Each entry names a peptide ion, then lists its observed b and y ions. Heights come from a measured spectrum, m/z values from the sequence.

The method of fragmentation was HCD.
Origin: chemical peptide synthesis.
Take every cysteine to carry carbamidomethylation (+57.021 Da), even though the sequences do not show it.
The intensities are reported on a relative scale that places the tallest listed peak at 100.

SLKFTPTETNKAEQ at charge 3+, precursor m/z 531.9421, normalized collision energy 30
#1 147.0764,100 [y1]
#2 201.1234,24 [b2]
#3 276.1190,5 [y2]
#4 289.1708,2 [b5++]
#5 295.1506,1 [y5++]
#6 329.2183,6 [b3]
#7 337.6972,13 [b6++]
#8 345.6745,9 [y6++]
#9 347.1561,4 [y3]
#10 388.2211,7 [b7++]
#11 452.7424,2 [b8++]
#12 475.2511,18 [y4]
#13 476.2867,17 [b4]
#14 503.2662,6 [b9++]
#15 509.2460,17 [y9++]
#16 577.3344,95 [b5]
#17 589.2940,34 [y5]
#18 659.8537,8 [b12++]
#19 674.3872,11 [b6]
#20 690.3417,65 [y6]
#21 697.3515,12 [y12++]
#22 724.3750,15 [b13++]
#23 775.4349,11 [b7]
#24 819.3843,32 [y7]
#25 904.4775,9 [b8]
#26 920.4319,15 [y8]
#27 1005.5251,4 [b9]
#28 1017.4847,3 [y9]

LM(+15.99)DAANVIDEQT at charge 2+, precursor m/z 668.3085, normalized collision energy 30
#1 120.0655,32 [y1]
#2 248.1241,51 [y2]
#3 261.1267,28 [b2]
#4 376.1537,29 [b3]
#5 377.1667,10 [y3]
#6 447.1908,28 [b4]
#7 492.1936,8 [y4]
#8 518.2279,21 [b5]
#9 605.2777,14 [y5]
#10 632.2708,49 [b6]
#11 704.3461,6 [y6]
#12 731.3392,100 [b7]
#13 844.4233,23 [b8]
#14 959.4503,15 [b9]
#15 960.4633,5 [y9]

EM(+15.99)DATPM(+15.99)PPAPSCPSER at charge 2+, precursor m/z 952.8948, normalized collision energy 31
#1 175.1190,3 [y1]
#2 277.0853,4 [b2]
#3 392.1122,3 [b3]
#4 463.1493,6 [b4]
#5 488.2463,11 [y4]
#6 549.2559,56 [y10++]
#7 564.1970,11 [b5]
#8 622.7736,3 [y11++]
#9 648.2770,3 [y5]
#10 671.2999,28 [y12++]
#11 721.8238,6 [y13++]
#12 808.2852,6 [b7]
#13 832.3618,43 [y7]
#14 903.3989,4 [y8]
#15 1000.4517,11 [y9]
#16 1073.4279,3 [b10]
#17 1097.5044,100 [y10]
#18 1244.5398,3 [y11]
#19 1341.5925,56 [y12]
#20 1442.6403,5 [y13]

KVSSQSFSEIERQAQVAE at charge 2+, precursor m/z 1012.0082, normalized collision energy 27
#1 148.0604,2 [y1]
#2 219.0975,5 [y2]
#3 228.1707,7 [b2]
#4 315.2027,8 [b3]
#5 318.1660,3 [y3]
#6 402.2347,4 [b4]
#7 446.2245,7 [y4]
#8 530.2933,8 [b5]
#9 617.3253,7 [b6]
#10 689.8517,3 [b12++]
#11 753.8810,5 [b13++]
#12 764.3937,11 [b7]
#13 789.3995,18 [b14++]
#14 801.4213,17 [y7]
#15 851.4258,6 [b8]
#16 853.4288,77 [b15++]
#17 898.4265,3 [y16++]
#18 902.9630,100 [b16++]
#19 930.4639,17 [y8]
#20 938.4816,86 [b17++]
#21 980.4683,9 [b9]
#22 1043.5480,12 [y9]
#23 1093.5524,6 [b10]
#24 1172.5906,6 [y10]
#25 1222.5950,4 [b11]
#26 1259.6227,13 [y11]
#27 1406.6910,6 [y12]
#28 1493.7230,7 [y13]
#29 1577.7919,2 [b14]

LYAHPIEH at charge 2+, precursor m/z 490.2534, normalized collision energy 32
#1 156.0768,100 [y1]
#2 277.1547,6 [b2]
#3 285.1194,6 [y2]
#4 316.6612,5 [y5++]
#5 352.1797,4 [y6++]
#6 398.2034,4 [y3]
#7 433.7114,5 [y7++]
#8 485.2507,4 [b4]
#9 495.2562,28 [y4]
#10 632.3151,2 [y5]
#11 703.3522,9 [y6]
#12 824.4301,5 [b7]
#13 866.4155,3 [y7]

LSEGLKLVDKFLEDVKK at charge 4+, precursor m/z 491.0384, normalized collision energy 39
#1 147.1128,100 [y1]
#2 187.6417,5 [y3++]
#3 201.1234,33 [b2]
#4 275.2078,65 [y2]
#5 366.2185,5 [y6++]
#6 374.2762,51 [y3]
#7 387.1874,23 [b4]
#8 439.7527,8 [y7++]
#9 489.3031,24 [y4]
#10 503.8002,12 [y8++]
#11 544.6625,5 [y14+++]
#12 561.3137,12 [y9++]
#13 610.8479,14 [y10++]
#14 615.8583,6 [b11++]
#15 616.6874,20 [y16+++]
#16 618.3457,56 [y5]
#17 628.3665,34 [b6]
#18 667.3900,11 [y11++]
#19 731.4298,84 [y6]
#20 816.4902,16 [y14++]
#21 878.4982,40 [y7]
#22 1006.5931,9 [y8]
#23 1121.6201,11 [y9]

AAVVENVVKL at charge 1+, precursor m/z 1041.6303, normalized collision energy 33
#1 143.0815,7 [b2]
#2 242.1499,100 [b3]
#3 260.1969,39 [y2]
#4 341.2183,54 [b4]
#5 359.2653,13 [y3]
#6 458.3337,8 [y4]
#7 470.2609,38 [b5]
#8 572.3766,19 [y5]
#9 584.3038,88 [b6]
#10 683.3723,91 [b7]
#11 701.4192,15 [y6]
#12 782.4407,10 [b8]
#13 800.4876,6 [y7]